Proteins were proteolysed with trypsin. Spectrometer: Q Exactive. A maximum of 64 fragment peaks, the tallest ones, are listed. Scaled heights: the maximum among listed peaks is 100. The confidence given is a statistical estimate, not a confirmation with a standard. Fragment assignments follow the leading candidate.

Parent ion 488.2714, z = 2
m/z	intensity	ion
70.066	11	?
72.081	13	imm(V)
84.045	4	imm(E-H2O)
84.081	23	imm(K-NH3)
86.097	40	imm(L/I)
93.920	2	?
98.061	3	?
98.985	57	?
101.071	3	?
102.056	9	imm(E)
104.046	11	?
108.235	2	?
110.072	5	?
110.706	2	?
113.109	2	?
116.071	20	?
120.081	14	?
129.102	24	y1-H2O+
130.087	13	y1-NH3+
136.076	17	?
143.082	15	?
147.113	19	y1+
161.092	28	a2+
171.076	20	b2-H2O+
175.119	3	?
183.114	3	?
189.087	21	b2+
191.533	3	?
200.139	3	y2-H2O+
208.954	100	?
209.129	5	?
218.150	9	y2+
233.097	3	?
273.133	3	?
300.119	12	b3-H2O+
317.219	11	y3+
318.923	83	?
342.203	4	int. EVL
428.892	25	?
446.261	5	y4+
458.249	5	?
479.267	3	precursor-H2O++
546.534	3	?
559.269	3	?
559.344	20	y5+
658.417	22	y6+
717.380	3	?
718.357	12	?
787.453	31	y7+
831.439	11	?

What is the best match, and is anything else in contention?
STEVLEVAK
ID confidence: 99%

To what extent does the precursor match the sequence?
-0.2 ppm, based on a calculated m/z of 488.2715.

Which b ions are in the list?
b2.